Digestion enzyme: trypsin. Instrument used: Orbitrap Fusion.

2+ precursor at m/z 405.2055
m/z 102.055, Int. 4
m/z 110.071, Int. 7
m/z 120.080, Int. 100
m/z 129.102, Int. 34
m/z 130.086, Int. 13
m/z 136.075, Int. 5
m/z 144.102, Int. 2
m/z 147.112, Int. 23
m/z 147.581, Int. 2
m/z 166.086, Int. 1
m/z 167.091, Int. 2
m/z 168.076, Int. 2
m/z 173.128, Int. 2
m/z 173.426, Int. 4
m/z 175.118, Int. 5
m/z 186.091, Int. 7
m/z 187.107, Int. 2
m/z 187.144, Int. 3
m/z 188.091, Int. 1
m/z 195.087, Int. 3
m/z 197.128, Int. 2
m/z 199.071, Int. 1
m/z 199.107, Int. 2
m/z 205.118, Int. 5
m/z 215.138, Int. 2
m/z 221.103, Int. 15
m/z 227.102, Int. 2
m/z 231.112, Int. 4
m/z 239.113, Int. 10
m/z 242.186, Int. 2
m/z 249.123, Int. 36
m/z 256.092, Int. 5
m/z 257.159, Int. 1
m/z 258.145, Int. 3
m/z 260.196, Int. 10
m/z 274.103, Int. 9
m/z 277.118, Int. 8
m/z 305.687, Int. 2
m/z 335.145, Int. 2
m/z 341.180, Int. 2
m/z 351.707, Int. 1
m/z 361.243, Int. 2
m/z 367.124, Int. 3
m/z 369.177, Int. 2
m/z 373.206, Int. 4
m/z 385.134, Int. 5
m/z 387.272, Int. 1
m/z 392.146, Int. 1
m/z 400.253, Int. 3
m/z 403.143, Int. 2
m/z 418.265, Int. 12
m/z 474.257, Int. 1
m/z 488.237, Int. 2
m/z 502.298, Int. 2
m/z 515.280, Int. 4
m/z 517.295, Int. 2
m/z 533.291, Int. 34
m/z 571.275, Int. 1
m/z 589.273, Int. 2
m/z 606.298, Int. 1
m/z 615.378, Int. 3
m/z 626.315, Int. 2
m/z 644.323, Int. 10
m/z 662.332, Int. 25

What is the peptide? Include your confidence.
FEDGTLK
ID confidence: 0.99

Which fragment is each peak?
102.055 -> E immonium, 120.080 -> F immonium, 129.102 -> y1-H2O, 130.086 -> y1-NH3, 147.112 -> y1, 187.144 -> internal TL-CO, 197.128 -> internal TL-H2O, 215.138 -> internal TL, 242.186 -> y2-H2O, 249.123 -> a2, 256.092 -> internal DGT-H2O, 258.145 -> y5-H2O²⁺, 260.196 -> y2, 274.103 -> internal DGT, 277.118 -> b2, 361.243 -> y3, 392.146 -> b3, 400.253 -> y4-H2O, 403.143 -> internal EDGT, 418.265 -> y4, 515.280 -> y5-H2O, 533.291 -> y5, 644.323 -> y6-H2O, 662.332 -> y6

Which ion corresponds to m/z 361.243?
m/z 361.243 is labelled y3, which refers to the last 3 residues (TLK), charge 1+.